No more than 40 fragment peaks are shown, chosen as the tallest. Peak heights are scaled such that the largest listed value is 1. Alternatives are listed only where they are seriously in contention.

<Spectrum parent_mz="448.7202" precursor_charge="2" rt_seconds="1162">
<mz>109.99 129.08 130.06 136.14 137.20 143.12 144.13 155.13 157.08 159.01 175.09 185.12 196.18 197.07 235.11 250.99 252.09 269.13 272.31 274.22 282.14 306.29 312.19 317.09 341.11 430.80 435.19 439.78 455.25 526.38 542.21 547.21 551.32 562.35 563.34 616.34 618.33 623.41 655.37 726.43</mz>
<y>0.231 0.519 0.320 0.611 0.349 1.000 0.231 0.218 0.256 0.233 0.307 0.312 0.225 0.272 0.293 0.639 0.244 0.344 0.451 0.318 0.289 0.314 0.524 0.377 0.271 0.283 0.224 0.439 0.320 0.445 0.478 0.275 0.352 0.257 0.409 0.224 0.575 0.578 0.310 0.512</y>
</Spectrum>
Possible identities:
1. EGSPANWK(+8.01), 0.99
Modifications: a heavy SILAC label on K8; Chemical formula: C33[13C]6H57N9[15N]2O13; Precursor error: -2.3 ppm; Matched intensity: 21%; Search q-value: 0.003; Protein: Actin-like protein 6A (ACTL6A, O96019); Location: 231-238; Measured neutral mass: 895.426 Da; Order taken from the database: E1-S3
Assigned peaks: 155.13: y(1), 341.11: y(2), 455.25: y(3), 526.38: y(4), 623.41: y(5), 312.19: y(5)(2+), 274.22: b(3), 439.78: parent-18(2+)

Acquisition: The biological material was derived from Homo sapiens. Experimental condition: strain: HEK293 Flp-In T-REx; material: whole cell lysate; medium: SILAC DMEM high glucose with 10% dialyzed FBS; time: 72 h after siRNA transfection; silac mix: TRABD siRNA versus non-targeting siRNA. The protease here was trypsin. The instrument in this experiment was Orbitrap Ascend; ions were fragmented by HCD. Low-resolution MS/MS; allow 0.5 m/z on fragment masses.